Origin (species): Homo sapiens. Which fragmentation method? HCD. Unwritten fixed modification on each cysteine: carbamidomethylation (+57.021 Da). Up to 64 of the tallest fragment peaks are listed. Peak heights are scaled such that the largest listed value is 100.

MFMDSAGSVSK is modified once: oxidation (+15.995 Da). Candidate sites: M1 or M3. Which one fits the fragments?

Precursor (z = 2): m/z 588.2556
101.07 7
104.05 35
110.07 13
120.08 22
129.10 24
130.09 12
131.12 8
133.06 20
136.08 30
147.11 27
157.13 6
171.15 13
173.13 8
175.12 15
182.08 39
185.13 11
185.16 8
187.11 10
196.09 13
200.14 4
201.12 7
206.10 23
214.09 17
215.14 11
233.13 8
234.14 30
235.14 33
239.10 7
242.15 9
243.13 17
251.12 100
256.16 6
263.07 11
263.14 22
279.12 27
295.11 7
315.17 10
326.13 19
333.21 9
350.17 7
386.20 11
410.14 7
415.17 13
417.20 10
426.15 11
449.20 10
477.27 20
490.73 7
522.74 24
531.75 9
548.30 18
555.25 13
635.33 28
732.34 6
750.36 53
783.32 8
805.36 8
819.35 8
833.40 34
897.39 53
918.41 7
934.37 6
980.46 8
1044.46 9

Judged by b2 at 279.12, y10²⁺ at 522.74 and y9 at 897.39, the fit is to M3 and not to M1. Answer: M3 (MFM(ox)DSAGSVSK).

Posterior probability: 0.99
Explained peaks: 147.11 y1, 234.14 y2, 333.21 y3, 477.27 y5, 548.30 y6, 635.33 y7, 750.36 y8, 897.39 y9, 449.20 y9²⁺, 1044.46 y10, 522.74 y10²⁺, 279.12 b2, 426.15 b3, 129.10 y1-H2O, 130.09 y1-NH3, 833.40 y9-CH4SO, 417.20 y9-CH4SO²⁺, 980.46 y10-CH4SO, 490.73 y10-CH4SO²⁺, 251.12 a2, 187.11 internal SV, 263.07 internal M(ox)D, 295.11 internal FM(ox), 315.17 internal AGSV, 410.14 internal FM(ox)D, 104.05 M immonium, 120.08 F immonium